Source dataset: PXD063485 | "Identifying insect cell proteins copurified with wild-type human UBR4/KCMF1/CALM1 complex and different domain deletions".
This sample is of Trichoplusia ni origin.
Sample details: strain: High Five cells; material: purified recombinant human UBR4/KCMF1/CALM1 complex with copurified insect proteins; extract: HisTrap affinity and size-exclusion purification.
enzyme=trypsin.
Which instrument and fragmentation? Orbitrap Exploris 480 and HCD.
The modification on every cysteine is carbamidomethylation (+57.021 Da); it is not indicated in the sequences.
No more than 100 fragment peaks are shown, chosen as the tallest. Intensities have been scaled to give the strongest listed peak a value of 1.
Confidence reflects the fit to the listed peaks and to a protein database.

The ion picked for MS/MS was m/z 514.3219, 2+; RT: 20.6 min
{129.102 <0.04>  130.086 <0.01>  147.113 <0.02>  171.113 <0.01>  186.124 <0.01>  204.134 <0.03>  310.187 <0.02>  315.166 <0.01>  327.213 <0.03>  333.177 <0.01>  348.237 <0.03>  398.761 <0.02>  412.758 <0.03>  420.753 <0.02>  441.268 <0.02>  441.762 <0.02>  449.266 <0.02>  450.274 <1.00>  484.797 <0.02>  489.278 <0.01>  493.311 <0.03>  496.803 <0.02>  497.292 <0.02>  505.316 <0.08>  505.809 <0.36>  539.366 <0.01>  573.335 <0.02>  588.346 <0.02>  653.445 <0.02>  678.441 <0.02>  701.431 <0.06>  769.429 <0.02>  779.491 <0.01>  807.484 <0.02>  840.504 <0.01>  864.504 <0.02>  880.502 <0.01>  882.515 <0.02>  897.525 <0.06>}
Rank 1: LGRLVREGK
ID confidence: very high, 99%
Formula: C44H82N16O12
Calculated monoisotopic mass: 1026.6298 Da
Precursor mass error: -0.5 ppm
Cleavages seen: 7 of 8
Species: Trichoplusia ni
Measured neutral mass: 1026.629 Da
Residues whose order the peaks leave open: L1-G2
Matched peaks: {"505.81": "parent-NH3++", "505.32": "parent-H2O++", "701.43": "y6", "897.53": "y8-NH3", "129.10": "y1-H2O", "204.13": "y2", "327.21": "b3", "348.24": "b6++", "412.76": "b7++", "588.35": "y5", "441.27": "b8++", "449.27": "y8-NH3++", "807.48": "b7-NH3", "310.19": "b3-NH3", "864.50": "b8-NH3", "420.75": "y7-NH3++", "678.44": "b6-NH3", "147.11": "y1", "539.37": "b5", "315.17": "y3-H2O", "840.50": "y7-NH3", "489.28": "y4", "333.18": "y3", "130.09": "y1-NH3", "186.12": "y2-H2O", "171.11": "b2"}